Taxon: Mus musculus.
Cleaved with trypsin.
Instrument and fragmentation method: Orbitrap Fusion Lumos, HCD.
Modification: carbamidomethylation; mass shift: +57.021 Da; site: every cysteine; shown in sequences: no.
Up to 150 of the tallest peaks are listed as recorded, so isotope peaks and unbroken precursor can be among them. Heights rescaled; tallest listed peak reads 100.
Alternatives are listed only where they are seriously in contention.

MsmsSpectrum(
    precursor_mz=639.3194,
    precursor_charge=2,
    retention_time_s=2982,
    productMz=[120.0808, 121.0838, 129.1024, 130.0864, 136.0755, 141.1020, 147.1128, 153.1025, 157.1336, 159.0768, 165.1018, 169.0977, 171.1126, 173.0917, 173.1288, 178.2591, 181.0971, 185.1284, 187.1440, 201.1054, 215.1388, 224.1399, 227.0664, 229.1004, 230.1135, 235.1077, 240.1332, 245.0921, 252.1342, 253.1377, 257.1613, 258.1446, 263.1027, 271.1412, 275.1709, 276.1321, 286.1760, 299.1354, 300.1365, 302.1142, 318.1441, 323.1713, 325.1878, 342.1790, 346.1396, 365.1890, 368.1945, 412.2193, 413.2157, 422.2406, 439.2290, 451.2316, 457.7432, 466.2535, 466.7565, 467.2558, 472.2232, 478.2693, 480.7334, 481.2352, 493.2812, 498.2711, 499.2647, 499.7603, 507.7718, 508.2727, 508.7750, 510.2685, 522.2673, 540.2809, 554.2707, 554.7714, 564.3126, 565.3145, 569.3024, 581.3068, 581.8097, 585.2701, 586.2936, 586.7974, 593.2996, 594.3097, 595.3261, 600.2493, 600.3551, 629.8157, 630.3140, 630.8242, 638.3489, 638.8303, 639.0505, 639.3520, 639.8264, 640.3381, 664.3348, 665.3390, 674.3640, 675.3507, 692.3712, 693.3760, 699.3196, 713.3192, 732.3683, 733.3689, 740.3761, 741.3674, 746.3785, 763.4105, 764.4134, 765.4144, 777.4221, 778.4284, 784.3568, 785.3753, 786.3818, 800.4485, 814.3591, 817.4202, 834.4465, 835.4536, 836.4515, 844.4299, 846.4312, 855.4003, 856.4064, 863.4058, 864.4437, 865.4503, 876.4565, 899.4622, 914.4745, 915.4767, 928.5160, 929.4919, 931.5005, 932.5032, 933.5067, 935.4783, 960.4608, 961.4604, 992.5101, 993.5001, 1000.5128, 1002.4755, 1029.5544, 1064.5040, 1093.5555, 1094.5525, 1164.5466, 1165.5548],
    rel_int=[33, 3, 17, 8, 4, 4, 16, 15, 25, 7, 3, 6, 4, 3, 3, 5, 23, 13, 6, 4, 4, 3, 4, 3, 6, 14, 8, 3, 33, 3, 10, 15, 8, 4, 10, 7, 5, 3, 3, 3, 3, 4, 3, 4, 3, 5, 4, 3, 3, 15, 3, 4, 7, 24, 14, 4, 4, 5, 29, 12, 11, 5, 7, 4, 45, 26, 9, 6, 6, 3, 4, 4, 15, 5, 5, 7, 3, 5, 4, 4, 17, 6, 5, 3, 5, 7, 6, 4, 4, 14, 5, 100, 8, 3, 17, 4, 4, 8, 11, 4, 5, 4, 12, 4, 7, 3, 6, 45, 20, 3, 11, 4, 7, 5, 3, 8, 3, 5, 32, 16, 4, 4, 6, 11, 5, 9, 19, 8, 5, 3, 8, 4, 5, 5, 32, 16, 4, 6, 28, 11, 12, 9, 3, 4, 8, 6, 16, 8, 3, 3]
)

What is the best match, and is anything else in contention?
{"LGFPMYAHVDK": "high, 99%"}

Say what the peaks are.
[(120.08, "imm. F"), (121.08, "imm. F+i"), (129.10, "y1-18"), (130.09, "y1-17"), (136.08, "imm. Y"), (147.11, "y1"), (153.10, "b2-18"), (171.11, "b2"), (472.22, "y8-17^2"), (480.73, "y8^2"), (481.24, "y8^2+i"), (498.27, "y4"), (554.27, "y9^2"), (554.77, "y9^2+i"), (569.30, "y5"), (732.37, "y6"), (733.37, "y6+i"), (863.41, "y7"), (960.46, "y8"), (961.46, "y8+i"), (1164.55, "y10"), (1165.55, "y10+i")]
Probably mixed in: AITGASLADIM(ox)AK/2 at m/z 639.34, with b2 185.13, b3 286.18, y4 478.27, y5 593.30, y6 664.33, y7 777.42, y8 864.44, y10 992.51, y11 1093.56